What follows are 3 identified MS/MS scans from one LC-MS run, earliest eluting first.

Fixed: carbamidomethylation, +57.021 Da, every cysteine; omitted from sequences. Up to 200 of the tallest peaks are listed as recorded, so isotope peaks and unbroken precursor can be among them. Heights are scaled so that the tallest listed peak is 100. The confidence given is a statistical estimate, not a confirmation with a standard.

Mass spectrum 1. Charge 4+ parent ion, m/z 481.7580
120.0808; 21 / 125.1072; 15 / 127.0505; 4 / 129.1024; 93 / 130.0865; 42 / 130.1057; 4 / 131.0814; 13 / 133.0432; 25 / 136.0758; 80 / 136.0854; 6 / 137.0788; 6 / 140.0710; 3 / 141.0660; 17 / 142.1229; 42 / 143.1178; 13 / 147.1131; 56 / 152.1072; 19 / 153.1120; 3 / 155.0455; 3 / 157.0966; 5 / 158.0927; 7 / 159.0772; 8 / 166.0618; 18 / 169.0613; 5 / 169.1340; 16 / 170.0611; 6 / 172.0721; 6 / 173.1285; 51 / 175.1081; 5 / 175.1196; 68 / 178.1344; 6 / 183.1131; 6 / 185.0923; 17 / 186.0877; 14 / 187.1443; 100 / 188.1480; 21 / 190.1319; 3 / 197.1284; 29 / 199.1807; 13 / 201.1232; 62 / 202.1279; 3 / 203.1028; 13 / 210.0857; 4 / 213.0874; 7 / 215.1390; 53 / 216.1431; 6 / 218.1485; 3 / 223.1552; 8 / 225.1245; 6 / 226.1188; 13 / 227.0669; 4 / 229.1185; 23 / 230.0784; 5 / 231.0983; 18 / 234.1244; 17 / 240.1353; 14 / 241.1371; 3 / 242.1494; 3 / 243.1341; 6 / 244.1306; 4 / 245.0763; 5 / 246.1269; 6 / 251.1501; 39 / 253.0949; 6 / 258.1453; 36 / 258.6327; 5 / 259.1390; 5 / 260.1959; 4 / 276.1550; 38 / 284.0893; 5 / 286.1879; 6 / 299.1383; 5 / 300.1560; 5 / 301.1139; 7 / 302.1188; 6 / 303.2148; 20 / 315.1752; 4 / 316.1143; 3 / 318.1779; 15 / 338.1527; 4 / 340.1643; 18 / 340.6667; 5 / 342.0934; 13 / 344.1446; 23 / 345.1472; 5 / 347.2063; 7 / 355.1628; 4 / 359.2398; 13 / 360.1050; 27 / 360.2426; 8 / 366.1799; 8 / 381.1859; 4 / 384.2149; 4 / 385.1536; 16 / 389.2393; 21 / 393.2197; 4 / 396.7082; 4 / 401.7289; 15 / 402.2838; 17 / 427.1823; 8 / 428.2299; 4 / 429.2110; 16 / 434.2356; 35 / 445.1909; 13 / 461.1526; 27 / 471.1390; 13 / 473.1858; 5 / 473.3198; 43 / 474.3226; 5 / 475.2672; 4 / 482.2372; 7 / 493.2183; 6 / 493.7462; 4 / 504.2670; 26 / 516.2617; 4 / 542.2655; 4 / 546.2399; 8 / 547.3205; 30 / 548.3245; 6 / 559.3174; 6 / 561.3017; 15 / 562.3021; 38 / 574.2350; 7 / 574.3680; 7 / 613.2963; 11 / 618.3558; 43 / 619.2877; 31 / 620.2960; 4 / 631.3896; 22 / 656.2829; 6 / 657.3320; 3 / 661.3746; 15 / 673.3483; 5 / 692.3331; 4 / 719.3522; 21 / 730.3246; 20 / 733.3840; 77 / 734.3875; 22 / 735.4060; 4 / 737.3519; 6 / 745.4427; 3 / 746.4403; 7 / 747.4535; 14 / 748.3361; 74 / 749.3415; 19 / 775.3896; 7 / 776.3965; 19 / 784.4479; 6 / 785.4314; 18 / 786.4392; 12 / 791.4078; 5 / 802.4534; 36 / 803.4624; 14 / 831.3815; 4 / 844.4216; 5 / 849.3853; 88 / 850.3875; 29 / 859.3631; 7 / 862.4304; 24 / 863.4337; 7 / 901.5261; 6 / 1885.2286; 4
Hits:
1) LHDKYYTTVGNGTAVKR at M+1: 0.99
Modifications: none | Source protein: Glycine reductase complex selenoprotein GrdB2 (grdB-2, Q73KU8) | Organism: Treponema denticola
Labelled peaks: 136.0758 immonium Y, 175.1196 y1, 473.3198 y4, 251.1501 b2, 802.4534 y8, 631.3896 y6, 303.2148 y2, 785.4314 y8-17, 402.2838 y3, 401.7289 y8^2, 803.4624 y8 13C, 786.4392 y8-17 13C, 366.1799 b3, 223.1552 a2, 158.0927 y1-17, 746.4403 y7 13C, 574.3680 y5, 286.1879 y2-17, 901.5261 y9, 137.0788 immonium Y 13C, 784.4479 y8-18, 474.3226 y4 13C, 393.2197 y8-17^2, 745.4427 y7, 657.3320 b5

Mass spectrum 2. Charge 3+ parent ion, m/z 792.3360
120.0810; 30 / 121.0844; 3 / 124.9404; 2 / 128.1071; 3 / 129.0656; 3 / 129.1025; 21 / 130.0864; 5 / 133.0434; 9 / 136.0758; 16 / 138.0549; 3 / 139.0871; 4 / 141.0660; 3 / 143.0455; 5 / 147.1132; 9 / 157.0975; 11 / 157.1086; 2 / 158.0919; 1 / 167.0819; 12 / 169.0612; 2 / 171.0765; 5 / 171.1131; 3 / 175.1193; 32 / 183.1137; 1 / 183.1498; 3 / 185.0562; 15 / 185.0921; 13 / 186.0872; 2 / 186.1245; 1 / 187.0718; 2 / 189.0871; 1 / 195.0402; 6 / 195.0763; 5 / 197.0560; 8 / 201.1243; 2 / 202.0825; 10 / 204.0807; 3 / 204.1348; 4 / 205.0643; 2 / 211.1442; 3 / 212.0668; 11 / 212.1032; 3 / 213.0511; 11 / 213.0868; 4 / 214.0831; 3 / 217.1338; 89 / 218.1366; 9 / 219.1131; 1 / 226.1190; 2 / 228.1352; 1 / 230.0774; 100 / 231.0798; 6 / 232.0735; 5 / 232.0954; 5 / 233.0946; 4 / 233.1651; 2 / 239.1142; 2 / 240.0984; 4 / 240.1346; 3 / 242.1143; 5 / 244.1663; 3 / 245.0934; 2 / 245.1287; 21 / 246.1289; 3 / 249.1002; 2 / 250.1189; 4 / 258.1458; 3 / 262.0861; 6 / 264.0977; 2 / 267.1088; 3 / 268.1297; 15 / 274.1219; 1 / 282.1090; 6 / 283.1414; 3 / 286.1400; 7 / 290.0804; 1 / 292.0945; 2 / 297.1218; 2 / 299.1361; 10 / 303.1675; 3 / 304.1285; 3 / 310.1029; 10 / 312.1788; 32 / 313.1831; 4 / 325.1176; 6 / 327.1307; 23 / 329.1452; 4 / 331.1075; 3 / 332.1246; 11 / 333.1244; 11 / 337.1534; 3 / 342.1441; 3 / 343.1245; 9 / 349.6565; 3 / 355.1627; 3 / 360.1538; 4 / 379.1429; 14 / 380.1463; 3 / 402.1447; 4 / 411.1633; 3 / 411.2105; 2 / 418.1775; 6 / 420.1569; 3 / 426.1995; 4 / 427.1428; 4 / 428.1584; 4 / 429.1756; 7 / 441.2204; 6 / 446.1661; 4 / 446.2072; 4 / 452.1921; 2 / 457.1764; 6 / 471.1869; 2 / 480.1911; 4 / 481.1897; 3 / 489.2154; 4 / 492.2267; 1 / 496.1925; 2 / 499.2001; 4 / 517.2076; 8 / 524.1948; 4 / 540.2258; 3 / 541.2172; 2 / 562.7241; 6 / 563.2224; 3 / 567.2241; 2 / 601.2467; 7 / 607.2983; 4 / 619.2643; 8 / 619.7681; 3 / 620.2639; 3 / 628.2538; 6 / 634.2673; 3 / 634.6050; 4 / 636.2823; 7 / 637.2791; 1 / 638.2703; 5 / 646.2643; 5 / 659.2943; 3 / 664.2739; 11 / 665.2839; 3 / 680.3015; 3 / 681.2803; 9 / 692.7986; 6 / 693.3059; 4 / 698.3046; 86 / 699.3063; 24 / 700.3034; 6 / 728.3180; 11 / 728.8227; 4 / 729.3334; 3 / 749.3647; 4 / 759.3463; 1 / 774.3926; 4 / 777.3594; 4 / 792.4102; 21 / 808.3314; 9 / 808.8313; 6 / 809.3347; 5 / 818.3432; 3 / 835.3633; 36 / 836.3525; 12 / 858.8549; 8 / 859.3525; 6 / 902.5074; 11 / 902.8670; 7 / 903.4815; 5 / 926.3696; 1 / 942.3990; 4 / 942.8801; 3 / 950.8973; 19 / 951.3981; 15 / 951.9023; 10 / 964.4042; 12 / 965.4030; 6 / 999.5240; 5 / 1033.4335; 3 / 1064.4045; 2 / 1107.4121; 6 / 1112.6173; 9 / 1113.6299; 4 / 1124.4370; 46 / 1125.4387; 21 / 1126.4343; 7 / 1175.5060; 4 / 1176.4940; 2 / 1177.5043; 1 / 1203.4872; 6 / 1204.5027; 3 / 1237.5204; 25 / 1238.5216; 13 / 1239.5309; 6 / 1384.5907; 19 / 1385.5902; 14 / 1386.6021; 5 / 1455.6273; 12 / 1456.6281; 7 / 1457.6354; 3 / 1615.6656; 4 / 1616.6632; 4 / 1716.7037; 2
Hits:
1) DNPFPSTCAFICEHPCEHR at M+1: 0.99
Modifications: only the fixed ones | Source protein: Pyridine nucleotide-disulphide oxidoreductase family protein (TDE_1594, Q73MB5) | Organism: Treponema denticola
Labelled peaks: 230.0774 b2, 217.1338 PF-28 internal, 698.3046 y5, 1124.4370 y8, 835.3633 y6, 175.1193 y1, 312.1788 y2, 120.0810 immonium F, 1237.5204 y9, 699.3063 y5 13C, 327.1307 b3, 1125.4387 y8 13C, 245.1287 PF internal, 1384.5907 y10, 950.8973 y15^2, 268.1297 PST-18 internal, 951.3981 y15^2 13C, 1385.5902 y10 13C, 379.1429 CAF internal, 1238.5216 y9 13C, 185.0921 PS internal, 1455.6273 y11, 167.0819 PS-18 internal, 964.4042 y7, 212.0668 b2-18, 157.0975 PS-28 internal, 664.2739 PSTCAF internal, 333.1244 TCA internal, 728.3180 y11^2, 213.0511 b2-17, 310.1029 b3-17, 202.0825 a2, 299.1361 a3, 951.9023 y15^2 13C2, 808.3314 y12^2, 133.0434 immonium C(cam), 681.2803 y5-17, 218.1366 PF-28 internal 13C, 517.2076 PSTCA internal, 858.8549 y13^2, 619.2643 y9^2, 1126.4343 y8 13C2, 1456.6281 y11 13C, 286.1400 PST internal, 601.2467 y4, 859.3525 y13^2 13C, 965.4030 y7 13C, 1239.5309 y9 13C2, 692.7986 y10^2, 1107.4121 y8-17, 262.0861 TC internal, 562.7241 y8^2, 441.2204 y3, 457.1764 b4-17, 700.3034 y5 13C2, 808.8313 y12^2 13C, 231.0798 b2 13C, 809.3347 y12^2 13C2, 1386.6021 y10 13C2, 232.0735 CA internal, 171.0765 ST-18 internal, 693.3059 y10^2 13C, 1616.6632 y12 13C, 1615.6656 y12, 524.1948 CEHP internal, 313.1831 y2 13C, 480.1911 TCAF internal, 728.8227 y11^2 13C, 427.1428 CEH internal, 267.1088 EH internal, 204.0807 CA-28 internal, 246.1289 IC-28 internal, 212.1032 NP internal, 620.2639 y9^2 13C2, 619.7681 y9^2 13C, 349.6565 y5^2, 1457.6354 y11 13C2, 380.1463 CAF internal 13C, 540.2258 ICEH internal, 420.1569 STCA internal, 121.0844 immonium F 13C, 563.2224 y8^2 13C, 818.3432 y6-17, 249.1002 EH-18 internal, 157.1086 y1-18, 239.1142 EH-28 internal, 1716.7037 y13, 158.0919 y1-17, 290.0804 CE internal, 219.1131 AF internal, 274.1219 IC internal, 492.2267 CAFI internal, 189.0871 ST internal

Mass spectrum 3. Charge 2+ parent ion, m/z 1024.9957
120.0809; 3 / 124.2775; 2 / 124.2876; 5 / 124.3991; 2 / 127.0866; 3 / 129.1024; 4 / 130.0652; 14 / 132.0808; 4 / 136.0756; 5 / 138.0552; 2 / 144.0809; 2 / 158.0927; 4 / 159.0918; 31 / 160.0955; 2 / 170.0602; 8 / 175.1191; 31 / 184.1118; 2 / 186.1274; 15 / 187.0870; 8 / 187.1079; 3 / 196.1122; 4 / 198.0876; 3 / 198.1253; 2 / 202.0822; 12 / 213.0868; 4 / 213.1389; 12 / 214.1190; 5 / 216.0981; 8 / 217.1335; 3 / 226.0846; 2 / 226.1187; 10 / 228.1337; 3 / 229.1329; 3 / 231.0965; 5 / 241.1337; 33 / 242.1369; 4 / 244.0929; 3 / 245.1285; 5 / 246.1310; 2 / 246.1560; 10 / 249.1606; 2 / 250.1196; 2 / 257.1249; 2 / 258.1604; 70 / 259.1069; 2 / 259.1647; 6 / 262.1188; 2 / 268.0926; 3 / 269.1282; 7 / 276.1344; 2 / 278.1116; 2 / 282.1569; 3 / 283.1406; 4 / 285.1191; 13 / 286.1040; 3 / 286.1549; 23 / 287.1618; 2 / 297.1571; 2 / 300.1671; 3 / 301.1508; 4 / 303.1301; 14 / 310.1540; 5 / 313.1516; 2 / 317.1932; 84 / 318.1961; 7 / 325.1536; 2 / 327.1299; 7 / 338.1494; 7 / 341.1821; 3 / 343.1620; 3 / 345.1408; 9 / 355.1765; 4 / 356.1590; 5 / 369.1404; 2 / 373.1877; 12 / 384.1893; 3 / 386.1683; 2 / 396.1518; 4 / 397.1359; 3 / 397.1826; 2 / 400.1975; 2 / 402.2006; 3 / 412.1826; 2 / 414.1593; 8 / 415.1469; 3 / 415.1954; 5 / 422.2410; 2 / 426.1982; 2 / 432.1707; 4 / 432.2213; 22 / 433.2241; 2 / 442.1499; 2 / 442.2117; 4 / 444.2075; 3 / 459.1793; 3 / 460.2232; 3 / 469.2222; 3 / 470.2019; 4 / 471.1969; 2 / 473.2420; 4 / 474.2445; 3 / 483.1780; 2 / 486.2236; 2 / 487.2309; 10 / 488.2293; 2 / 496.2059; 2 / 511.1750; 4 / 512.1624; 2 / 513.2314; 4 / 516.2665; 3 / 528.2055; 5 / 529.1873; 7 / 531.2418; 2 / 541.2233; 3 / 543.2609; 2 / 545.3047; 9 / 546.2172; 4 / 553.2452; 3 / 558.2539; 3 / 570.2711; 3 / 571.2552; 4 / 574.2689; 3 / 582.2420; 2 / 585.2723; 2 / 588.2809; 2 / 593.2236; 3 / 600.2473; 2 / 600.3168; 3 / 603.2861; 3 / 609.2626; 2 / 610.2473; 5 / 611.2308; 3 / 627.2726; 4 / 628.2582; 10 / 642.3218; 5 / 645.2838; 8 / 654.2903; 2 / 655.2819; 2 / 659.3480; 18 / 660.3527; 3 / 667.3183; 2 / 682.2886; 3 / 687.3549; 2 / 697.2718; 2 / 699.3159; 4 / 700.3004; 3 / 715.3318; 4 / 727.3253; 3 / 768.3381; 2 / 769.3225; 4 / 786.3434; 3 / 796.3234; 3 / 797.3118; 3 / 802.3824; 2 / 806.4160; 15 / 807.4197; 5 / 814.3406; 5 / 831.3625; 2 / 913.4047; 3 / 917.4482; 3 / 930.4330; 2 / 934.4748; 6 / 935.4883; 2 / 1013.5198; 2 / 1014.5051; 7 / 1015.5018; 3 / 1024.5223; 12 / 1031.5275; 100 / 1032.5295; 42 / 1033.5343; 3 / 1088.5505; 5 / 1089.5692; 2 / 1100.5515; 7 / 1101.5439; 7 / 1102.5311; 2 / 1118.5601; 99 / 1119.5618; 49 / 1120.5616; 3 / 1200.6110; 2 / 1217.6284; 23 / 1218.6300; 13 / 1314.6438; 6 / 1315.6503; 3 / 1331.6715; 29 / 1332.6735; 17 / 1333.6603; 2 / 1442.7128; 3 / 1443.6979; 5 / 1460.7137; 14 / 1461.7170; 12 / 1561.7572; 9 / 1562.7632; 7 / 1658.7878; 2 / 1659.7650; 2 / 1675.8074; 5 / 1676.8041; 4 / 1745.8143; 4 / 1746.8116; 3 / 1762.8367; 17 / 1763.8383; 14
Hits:
1) WVSNTENVSPQFNIDAAR at M+1: 0.99
Modifications: none | Source protein: Oligopeptide/dipeptide ABC transporter, periplasmic peptide-binding protein (TDE_0398, Q73QP5) | Organism: Treponema denticola
Labelled peaks: 1031.5275 y9, 1118.5601 y10, 317.1932 y3, 258.1604 a2, 1119.5618 y10 13C, 1032.5295 y9 13C, 159.0918 immonium W, 175.1191 y1, 1331.6715 y12, 1217.6284 y11, 286.1549 b2, 432.2213 y4, 659.3480 y6, 1332.6735 y12 13C, 1762.8367 y16, 806.4160 y7, 1460.7137 y13, 303.1301 SNT internal, 1763.8383 y16 13C, 285.1191 SNT-18 internal, 1218.6300 y11 13C, 373.1877 b3, 1461.7170 y13 13C, 202.0822 SN internal, 226.1187 PQ internal, 487.2309 b4, 246.1560 y2, 345.1408 NTE internal, 545.3047 y5, 1561.7572 y14, 216.0981 NT internal, 318.1961 y3 13C, 327.1299 NTE-18 internal, 1562.7632 y14 13C, 1100.5515 y10-18, 1014.5051 y9-17, 259.1647 a2 13C, 934.4748 y8, 1314.6438 y12-17, 642.3218 y6-17, 807.4197 y7 13C, 214.1190 NV internal, 814.3406 b7-17, 231.0965 TE internal, 415.1954 y4-17, 1443.6979 y13-17, 1675.8074 y15, 355.1765 b3-18, 1676.8041 y15 13C, 470.2019 b4-17, 1745.8143 y16-17, 213.0868 TE-18 internal, 699.3159 b6-18, 158.0927 y1-17, 301.1508 VSN internal, 432.1707 SNTE internal, 283.1406 VSN-18 internal, 571.2552 b5-17, 120.0809 immonium F, 1746.8116 y16-17 13C, 343.1620 ENV internal, 444.2075 TENV internal, 660.3527 y6 13C, 917.4482 y8-17, 1033.5343 y9 13C2, 229.1329 y2-17, 198.0876 NT-18 internal, 600.3168 y11-18^2, 1120.5616 y10 13C2, 1442.7128 y13-18, 244.0929 EN internal, 1015.5018 y9-17 13C, 402.2006 VSNT internal, 700.3004 b6-17, 913.4047 b8-17, 300.1671 y3-17, 516.2665 y9^2, 228.1337 NI internal, 187.1079 VS internal, 1315.6503 y12-17 13C, 460.2232 SPQF internal, 469.2222 b4-18, 570.2711 b5-18, 433.2241 y4 13C, 488.2293 b4 13C, 262.1188 FN internal, 1658.7878 y15-17, 1013.5198 y9-18, 198.1253 PQ-28 internal, 160.0955 immonium W 13C, 226.0846 EN-18 internal, 930.4330 b8, 588.2809 b5, 831.3625 b7, 276.1344 QF internal, 325.1536 ENV-18 internal, 1200.6110 y11-17, 313.1516 SPQ internal

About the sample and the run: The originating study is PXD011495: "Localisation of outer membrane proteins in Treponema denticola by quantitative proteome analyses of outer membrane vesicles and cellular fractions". Sample organism: Treponema denticola ATCC 35405. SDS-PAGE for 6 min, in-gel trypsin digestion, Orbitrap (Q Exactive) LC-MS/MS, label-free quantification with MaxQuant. Experimental condition: strain: ATCC 35405. The sample was digested using trypsin. Instrument = Q Exactive; fragmentation = HCD.